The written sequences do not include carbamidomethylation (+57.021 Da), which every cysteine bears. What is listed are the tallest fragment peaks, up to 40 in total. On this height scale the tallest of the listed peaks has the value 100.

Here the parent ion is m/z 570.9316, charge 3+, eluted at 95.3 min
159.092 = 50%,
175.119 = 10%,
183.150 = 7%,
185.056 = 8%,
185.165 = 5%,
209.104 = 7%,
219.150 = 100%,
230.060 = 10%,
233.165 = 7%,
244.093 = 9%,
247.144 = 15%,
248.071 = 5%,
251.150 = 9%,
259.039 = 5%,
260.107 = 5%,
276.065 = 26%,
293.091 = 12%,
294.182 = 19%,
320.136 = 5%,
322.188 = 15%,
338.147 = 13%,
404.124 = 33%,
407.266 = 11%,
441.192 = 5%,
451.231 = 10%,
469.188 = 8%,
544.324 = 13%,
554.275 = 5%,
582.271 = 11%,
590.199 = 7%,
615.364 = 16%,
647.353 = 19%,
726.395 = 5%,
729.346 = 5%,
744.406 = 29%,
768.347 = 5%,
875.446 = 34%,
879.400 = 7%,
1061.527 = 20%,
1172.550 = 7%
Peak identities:
immonium W 159.092
internal-AH 209.104
a2 219.150
internal-DQ 244.093
b2 247.144
internal-CD-CO 248.071
internal-HL 251.150
internal-VC 260.107
internal-CD 276.065
y2 294.182
internal-EAH-H2O 320.136
internal-AHL 322.188
internal-EAH 338.147
internal-CDQ 404.124
y3 407.266
internal-EAHL 451.231
internal-MEAH 469.188
y4 544.324
y5 615.364
y6-H2O 726.395
y6 744.406
y7 875.446
y8 1061.527
y9-NH3 1172.550
Best match: FVCDQWMEAHLFK (prob. 99%)
Modifications: only the fixed ones
Chemical formula: C79H111N19O20S2
Calculated mass: 1709.7694 Da
Error: +2.1 ppm
Share of listed intensity explained: 79%
Bonds covered: 8 of 12
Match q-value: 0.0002
Residues the ladder does not order: F1-V2, C3-Q5, F12-K13

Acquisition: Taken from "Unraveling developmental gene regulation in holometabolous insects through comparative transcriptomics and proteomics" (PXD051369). The origin of the sample is Bombyx mori. Sample details: material: whole animal; time: egg, freshly laid (white); stage: egg. The peptides come from proteins digested with trypsin. For these measurements the instrument was Orbitrap Exploris 480 and fragmentation was done by HCD.